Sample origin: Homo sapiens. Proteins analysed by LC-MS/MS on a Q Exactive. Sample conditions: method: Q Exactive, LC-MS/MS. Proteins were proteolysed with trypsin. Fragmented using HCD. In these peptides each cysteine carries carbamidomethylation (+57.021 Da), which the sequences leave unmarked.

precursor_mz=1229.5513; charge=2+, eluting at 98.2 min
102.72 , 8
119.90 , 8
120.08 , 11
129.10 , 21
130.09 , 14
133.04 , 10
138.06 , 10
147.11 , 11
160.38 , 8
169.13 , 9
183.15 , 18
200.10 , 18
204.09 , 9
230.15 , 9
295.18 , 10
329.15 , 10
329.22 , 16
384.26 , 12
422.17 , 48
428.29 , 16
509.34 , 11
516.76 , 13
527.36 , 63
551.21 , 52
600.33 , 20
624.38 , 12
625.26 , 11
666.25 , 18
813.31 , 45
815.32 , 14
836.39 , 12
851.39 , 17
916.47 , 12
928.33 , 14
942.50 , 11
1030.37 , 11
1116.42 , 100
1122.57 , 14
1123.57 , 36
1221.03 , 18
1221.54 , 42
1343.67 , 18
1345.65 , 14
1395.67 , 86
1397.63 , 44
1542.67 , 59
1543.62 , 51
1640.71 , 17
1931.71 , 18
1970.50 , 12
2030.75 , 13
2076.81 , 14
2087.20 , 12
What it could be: {"KTVVVN(+0.98)CNPETVSTDFDECDK": "uncertain", "KTVVVNCN(+0.98)PETVSTDFDECDK": "uncertain"}
The fragments leave the site open.
Protein match: Carbamoyl-phosphate synthase [ammonia], mitochondrial (CPS1, P31327); Taxon: Homo sapiens; Observed mass: 2457.088 Da
Peak assignments, taking the likeliest candidate: Imm-F = 120.08 | y_1-H2O = 129.10 | y_1-NH3 = 130.09 | Imm-C(cam) = 133.04 | y_1 = 147.11 | b_2 = 230.15 | b_3 = 329.22 | y_3 = 422.17 | b_4 = 428.29 | b_5-H2O = 509.34 | b_5 = 527.36 | y_4 = 551.21 | b_6-H2O = 624.38 | y_5 = 666.25 | y_6 = 813.31 | b_8 = 916.47 | y_7 = 928.33 | y_9 = 1116.42 | precursor-NH3^2 = 1221.03 | precursor-NH3^2 13C = 1221.54 | y_16 = 1931.71